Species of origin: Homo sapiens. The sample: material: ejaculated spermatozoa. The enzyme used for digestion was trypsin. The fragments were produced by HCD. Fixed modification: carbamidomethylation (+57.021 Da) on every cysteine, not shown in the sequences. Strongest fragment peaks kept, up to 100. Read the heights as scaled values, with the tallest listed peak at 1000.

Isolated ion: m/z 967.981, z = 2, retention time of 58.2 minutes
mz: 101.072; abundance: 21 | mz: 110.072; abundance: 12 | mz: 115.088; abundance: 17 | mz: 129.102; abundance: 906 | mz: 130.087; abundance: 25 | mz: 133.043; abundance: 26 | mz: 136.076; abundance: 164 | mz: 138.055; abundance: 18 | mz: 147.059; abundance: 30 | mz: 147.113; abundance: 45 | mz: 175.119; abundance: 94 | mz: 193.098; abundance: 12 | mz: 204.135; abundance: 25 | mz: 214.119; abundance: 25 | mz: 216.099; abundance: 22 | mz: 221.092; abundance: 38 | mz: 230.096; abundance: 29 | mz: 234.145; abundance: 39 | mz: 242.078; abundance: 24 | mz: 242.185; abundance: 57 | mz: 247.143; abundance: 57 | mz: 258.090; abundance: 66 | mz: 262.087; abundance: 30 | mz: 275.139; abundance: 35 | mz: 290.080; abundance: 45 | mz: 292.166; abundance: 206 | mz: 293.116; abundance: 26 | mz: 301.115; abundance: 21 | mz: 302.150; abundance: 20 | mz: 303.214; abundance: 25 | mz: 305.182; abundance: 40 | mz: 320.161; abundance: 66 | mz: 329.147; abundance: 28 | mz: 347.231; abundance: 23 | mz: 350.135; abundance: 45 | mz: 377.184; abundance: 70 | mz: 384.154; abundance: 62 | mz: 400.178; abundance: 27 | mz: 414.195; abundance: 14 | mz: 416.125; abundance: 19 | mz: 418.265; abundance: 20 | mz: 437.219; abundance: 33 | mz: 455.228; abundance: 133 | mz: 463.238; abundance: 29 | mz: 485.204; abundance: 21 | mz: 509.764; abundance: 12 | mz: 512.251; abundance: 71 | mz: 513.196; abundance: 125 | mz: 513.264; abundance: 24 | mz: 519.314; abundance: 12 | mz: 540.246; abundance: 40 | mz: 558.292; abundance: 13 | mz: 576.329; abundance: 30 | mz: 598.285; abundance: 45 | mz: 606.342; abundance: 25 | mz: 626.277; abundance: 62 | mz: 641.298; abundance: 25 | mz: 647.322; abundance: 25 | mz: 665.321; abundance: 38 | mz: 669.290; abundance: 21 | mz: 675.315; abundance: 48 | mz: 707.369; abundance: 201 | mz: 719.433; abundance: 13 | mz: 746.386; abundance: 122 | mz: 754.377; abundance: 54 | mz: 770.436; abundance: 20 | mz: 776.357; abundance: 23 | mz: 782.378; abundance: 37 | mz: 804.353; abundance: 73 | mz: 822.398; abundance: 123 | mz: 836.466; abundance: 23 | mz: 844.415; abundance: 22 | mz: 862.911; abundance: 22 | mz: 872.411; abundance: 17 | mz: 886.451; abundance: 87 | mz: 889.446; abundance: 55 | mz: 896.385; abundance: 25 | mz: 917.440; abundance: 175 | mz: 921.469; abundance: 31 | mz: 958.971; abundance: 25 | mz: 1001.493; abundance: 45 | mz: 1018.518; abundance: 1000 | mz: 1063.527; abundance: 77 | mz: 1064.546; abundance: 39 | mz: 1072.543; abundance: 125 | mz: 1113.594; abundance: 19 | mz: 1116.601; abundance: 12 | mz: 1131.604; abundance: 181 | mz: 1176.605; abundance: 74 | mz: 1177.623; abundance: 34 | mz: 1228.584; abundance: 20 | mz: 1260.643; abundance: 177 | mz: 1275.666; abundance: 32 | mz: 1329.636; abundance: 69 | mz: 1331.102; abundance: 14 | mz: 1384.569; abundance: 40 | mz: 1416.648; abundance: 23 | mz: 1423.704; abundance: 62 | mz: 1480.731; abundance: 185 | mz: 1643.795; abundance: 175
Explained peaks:
y1 +R: 175.119
y2 +K: 303.214
y4 +LC: 576.329
y5 +M: 707.369
y6 +D: 822.398
y7 +V: 921.469
y8 +P: 1018.518
y8²⁺: 509.764
y9 +I: 1131.604
y10 +E: 1260.643
y11 +Y: 1423.704
y12 +G: 1480.731
y13 +Y: 1643.795
y14²⁺ +K: 886.451
b2 +YK: 292.166
b3 +Y: 455.228
b4 +G: 512.251
b5 +Y: 675.315
b6 +E: 804.353
b7 +I: 917.440
b10 +PVD: 1228.584
y8-NH3: 1001.493
y9-H2O: 1113.594
b2-NH3: 275.139
b3-H2O: 437.219
b14-NH3²⁺: 872.411
a5: 647.322
a6: 776.357
a7: 889.446
p-H2O²⁺: 958.971
int(YG-CO): 193.098
int(YG): 221.092
int(YE): 293.116
int(GYE): 350.135
int(YGY): 384.154
int(YGYE): 513.196
immonium C(cam): 133.043
immonium Y: 136.076
First choice: YKYGYEIPVDMLCKR, 0.99
PTMs: only the fixed ones
Formula: C88H135N21O24S2
Calculated mass: 1933.9430 Da
Explained intensity: 56%
Cleavages seen: 13 of 14
Protein match: Proteasome subunit alpha type-6 (PSMA6, P60900)
Residues whose order the peaks leave open: L12-C13